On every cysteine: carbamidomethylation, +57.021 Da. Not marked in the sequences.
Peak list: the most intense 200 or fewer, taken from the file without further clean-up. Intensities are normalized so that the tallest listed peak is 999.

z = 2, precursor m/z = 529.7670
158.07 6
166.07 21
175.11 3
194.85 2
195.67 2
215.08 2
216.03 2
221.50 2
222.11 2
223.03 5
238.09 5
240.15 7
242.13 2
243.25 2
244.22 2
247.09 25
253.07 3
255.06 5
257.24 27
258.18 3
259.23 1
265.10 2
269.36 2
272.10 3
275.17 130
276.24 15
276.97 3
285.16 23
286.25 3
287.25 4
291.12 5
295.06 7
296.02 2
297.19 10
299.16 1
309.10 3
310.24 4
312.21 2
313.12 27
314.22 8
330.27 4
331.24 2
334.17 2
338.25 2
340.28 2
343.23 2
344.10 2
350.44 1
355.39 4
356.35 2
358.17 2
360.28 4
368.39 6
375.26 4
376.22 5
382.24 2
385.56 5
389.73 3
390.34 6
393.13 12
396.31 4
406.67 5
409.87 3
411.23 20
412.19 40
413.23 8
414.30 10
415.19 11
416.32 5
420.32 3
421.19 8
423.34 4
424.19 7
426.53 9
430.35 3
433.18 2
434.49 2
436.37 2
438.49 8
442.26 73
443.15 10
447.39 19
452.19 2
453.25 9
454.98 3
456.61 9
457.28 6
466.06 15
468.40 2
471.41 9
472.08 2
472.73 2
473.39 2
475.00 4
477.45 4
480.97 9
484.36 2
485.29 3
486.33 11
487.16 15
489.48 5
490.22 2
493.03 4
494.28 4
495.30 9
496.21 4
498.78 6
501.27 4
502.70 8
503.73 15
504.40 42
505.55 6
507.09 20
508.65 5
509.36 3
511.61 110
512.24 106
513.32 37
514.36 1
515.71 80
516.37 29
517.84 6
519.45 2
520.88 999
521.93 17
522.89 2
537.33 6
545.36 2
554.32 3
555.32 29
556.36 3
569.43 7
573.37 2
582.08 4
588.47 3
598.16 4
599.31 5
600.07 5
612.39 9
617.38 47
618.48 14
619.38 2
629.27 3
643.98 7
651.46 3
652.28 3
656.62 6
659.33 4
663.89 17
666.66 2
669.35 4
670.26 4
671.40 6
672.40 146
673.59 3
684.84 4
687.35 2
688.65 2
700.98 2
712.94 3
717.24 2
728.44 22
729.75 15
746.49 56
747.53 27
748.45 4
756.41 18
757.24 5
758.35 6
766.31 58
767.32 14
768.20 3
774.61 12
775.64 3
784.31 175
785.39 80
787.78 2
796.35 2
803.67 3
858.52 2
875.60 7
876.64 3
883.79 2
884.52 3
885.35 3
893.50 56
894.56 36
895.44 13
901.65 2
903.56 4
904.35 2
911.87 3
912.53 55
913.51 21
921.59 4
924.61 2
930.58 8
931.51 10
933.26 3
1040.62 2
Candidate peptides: {"[Formyl]-HFELGGDKK": 0.90}
Calculated mass: 1057.5193 Da
Cleavages seen: 6 of 8
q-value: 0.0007
Precursor neutral mass: 1057.519 Da
Order not fixed by the main ion series: G5-D7
Peak annotations: 275.17 y2, 504.40 y5, 617.38 y6, 746.49 y7, 893.50 y8, 166.07 b1, 313.12 b2, 442.26 b3, 555.32 b4, 784.31 b7, 912.53 b8, 257.24 y2-H2O, 728.44 y7-H2O, 766.31 b7-H2O, 285.16 a2, 520.88 prec-H2O++, 443.15 b3 M+1, 505.55 y5 M+1, 556.36 b4 M+1, 618.48 y6 M+1, 747.53 y7 M+1, 767.32 b7-H2O M+1, 785.39 b7 M+1, 913.51 b8 M+1

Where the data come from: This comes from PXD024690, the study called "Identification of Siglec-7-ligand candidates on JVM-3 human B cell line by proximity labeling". Source organism: Homo sapiens. Experimental condition: strain: JVM-3; material: cells; treatment: Siglec-7-Fc bait; extract: streptavidin pull-down of proximity-biotinylated proteins. Enzyme: trypsin. MS/MS on LTQ Orbitrap Elite, fragmentation by CID. Fragment tolerance: 0.5 m/z.